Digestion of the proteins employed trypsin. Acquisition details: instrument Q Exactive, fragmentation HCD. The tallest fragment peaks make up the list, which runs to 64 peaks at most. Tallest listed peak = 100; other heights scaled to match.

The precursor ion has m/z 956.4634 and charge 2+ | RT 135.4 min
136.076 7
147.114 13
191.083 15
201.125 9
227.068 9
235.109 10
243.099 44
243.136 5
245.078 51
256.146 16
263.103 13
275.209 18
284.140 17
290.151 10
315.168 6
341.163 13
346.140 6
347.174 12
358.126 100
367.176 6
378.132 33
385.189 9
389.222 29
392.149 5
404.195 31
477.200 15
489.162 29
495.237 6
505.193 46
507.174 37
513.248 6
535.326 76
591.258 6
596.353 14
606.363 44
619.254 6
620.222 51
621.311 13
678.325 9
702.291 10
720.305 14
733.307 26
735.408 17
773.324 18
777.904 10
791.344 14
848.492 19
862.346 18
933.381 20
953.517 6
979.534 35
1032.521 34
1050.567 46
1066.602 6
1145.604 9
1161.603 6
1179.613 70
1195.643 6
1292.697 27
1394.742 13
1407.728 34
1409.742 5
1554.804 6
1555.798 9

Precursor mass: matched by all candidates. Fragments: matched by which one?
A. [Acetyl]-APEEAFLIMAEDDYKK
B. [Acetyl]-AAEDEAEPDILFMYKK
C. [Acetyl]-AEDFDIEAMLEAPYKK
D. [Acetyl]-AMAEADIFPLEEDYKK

C
Compare the matched b and y ions: 2 for A, 2 for B, 20 for C and 2 for D.

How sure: 0.99
Ion assignments:
- 136.076: imm(Y)
- 147.114: y1
- 227.068: int(ED-H2O)
- 235.109: int(DF-CO)
- 243.099: b2
- 243.136: int(IE)
- 245.078: int(ED)
- 263.103: int(DF)
- 275.209: y2
- 358.126: b3
- 378.132: int(DFD)
- 389.222: int(PYK)
- 392.149: int(EDF)
- 477.200: a4
- 505.193: b4
- 507.174: int(EDFD)
- 535.326: y4
- 606.363: y5
- 620.222: b5
- 733.307: b6
- 735.408: y6
- 777.904: y13++
- 848.492: y7
- 862.346: b7
- 933.381: b8
- 979.534: y8
- 1050.567: y9
- 1161.603: y10-H2O
- 1179.613: y10
- 1292.697: y11
- 1407.728: y12
- 1554.804: y13
- 1555.798: y13 isotope